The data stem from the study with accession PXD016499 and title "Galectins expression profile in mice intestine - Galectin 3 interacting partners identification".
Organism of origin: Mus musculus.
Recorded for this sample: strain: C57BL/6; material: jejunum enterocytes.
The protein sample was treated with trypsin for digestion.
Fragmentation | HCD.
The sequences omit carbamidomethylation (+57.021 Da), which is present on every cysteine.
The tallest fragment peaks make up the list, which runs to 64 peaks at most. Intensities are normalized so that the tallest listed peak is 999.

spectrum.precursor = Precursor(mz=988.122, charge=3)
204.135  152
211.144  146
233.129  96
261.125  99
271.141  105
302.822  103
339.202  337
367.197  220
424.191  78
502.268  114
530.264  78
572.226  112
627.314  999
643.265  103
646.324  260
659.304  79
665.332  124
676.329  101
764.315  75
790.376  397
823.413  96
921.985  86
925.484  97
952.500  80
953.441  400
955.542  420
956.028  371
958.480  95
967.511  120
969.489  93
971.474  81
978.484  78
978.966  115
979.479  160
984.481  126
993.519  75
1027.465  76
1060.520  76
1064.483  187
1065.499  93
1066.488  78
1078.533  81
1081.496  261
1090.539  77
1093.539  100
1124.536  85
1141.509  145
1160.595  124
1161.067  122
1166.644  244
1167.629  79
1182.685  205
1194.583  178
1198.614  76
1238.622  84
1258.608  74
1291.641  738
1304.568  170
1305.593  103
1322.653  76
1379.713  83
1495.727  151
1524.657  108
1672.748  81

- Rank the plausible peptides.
  * VGNIEYFGM[Oxidation]GGYYGFPLQYYPYYGK	firm, 99%

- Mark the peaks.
  204.135 -> y2, 211.144 -> internal PL, 233.129 -> internal YP-CO, 261.125 -> internal YP, 271.141 -> b3, 339.202 -> internal PLQ, 367.197 -> y3, 424.191 -> internal YYP, 502.268 -> internal PLQY, 530.264 -> y4, 627.314 -> y5, 646.324 -> y10++, 659.304 -> b6-NH3, 665.332 -> internal PLQYY, 676.329 -> b6, 790.376 -> y6, 823.413 -> b7, 953.441 -> y7, 1027.465 -> b9, 1064.483 -> y8-NH3, 1081.496 -> y8, 1141.509 -> b11, 1194.583 -> y9, 1291.641 -> y10, 1304.568 -> b12, 1495.727 -> y12, 1524.657 -> b14

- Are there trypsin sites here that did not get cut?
  It has none.